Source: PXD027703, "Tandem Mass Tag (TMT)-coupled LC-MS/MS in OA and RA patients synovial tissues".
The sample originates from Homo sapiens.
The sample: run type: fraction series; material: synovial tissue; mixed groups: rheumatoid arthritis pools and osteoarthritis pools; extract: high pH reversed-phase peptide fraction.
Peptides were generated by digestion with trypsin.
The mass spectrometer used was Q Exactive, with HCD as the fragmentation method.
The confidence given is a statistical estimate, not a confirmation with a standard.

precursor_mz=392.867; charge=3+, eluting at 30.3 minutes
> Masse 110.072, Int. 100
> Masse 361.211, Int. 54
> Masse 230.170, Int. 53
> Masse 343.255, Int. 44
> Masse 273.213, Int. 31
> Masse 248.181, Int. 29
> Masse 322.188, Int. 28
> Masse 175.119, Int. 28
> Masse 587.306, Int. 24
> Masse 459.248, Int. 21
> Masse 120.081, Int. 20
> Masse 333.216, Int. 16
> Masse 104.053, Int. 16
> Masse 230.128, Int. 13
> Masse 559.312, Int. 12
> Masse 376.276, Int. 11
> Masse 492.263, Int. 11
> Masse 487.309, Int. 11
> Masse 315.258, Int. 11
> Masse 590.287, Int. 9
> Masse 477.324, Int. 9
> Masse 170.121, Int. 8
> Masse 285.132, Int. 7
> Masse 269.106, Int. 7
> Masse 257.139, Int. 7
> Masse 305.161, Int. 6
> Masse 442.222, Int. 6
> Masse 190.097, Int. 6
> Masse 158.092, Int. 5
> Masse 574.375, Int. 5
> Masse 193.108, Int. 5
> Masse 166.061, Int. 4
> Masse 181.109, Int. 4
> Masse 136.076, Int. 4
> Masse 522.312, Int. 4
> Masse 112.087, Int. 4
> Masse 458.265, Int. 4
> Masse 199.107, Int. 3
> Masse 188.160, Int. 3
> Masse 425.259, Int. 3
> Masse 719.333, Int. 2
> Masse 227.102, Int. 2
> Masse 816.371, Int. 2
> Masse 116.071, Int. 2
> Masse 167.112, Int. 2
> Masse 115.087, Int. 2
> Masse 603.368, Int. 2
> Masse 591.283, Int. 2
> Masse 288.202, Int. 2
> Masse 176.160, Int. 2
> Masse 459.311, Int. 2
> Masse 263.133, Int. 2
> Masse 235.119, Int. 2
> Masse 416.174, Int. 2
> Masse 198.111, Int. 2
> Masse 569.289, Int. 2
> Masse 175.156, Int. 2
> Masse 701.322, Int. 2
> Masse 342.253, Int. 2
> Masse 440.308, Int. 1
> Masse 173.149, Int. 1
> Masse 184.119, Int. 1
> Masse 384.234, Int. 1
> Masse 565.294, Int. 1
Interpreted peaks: 175.12: y_1, 322.19: y_2, 459.25: y_3, 230.13: y_3^2+, 590.29: y_4, 719.33: y_5, 361.21: b_1, 458.27: b_2, 587.31: b_3, 158.09: y_1-NH3, 305.16: y_2-NH3, 442.22: y_3-NH3, 701.32: y_5-H2O, 333.22: a_1, 559.31: a_3, 199.11: internal PE-CO, 227.10: internal PE, 269.11: internal MH, 416.17: internal MHF, 104.05: imm. M, 110.07: imm. H, 112.09: imm. R-NH3, 120.08: imm. F, 230.17: whole tag
Proposed sequence: (tmt)-MPEMHFR
Confidence in the match: 0.99
Mods: a TMT 6/10/11-plex tag on the N-terminus | Formula: C49[13C]4H82N13[15N]O12S2 | Theoretical neutral mass: 1175.5783 Da | Backbone bonds with an ion: 6 of 6 | Source protein: Neuroblast differentiation-associated protein AHNAK (AHNAK, Q09666) | Protein positions: 1057-1063 | Species: Homo sapiens | Measured neutral mass: 1175.579 Da | Residues whose order the peaks leave open: none